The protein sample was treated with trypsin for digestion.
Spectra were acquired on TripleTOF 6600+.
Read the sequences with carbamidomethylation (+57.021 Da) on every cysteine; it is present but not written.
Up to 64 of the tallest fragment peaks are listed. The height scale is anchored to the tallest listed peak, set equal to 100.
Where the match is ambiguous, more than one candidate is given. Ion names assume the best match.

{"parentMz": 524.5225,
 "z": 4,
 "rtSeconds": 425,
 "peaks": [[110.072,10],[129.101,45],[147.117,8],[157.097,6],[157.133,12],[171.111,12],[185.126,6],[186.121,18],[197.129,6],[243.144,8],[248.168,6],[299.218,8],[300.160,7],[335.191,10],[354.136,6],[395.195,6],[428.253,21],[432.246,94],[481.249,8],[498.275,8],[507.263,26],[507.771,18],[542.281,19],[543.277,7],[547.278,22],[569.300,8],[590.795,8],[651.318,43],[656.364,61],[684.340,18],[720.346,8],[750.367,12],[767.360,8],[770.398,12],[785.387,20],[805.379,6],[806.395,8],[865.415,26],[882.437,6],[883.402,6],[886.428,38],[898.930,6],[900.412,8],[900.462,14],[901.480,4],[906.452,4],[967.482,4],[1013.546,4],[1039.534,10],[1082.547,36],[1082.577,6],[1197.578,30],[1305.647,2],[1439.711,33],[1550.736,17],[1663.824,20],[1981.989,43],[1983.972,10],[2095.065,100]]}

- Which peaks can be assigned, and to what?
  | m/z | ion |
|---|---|
| 2095.07 | precursor |
| 432.25 | y4 |
| 656.36 | b6 |
| 129.10 | y1-H2O |
| 1981.99 | y18 |
| 886.43 | y8 |
| 1082.55 | y10 |
| 1439.71 | y13 |
| 1197.58 | y11 |
| 507.26 | b9²⁺ |
| 547.28 | y5 |
| 428.25 | b4 |
| 1663.82 | b15 |
| 785.39 | y7 |
| 684.34 | y6 |
| 171.11 | b2 |
| 770.40 | b7 |
| 110.07 | immonium H |
| 335.19 | y3 |
| 767.36 | y7-H2O |
| 243.14 | internal NK |
| 720.35 | y13²⁺ |
| 898.93 | y16²⁺ |
| 197.13 | internal PV |
| 967.48 | y9-H2O |
| 1013.55 | b9 |

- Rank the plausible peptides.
  #1 IGKELDNKDPVTTHDPSTK, probability 99%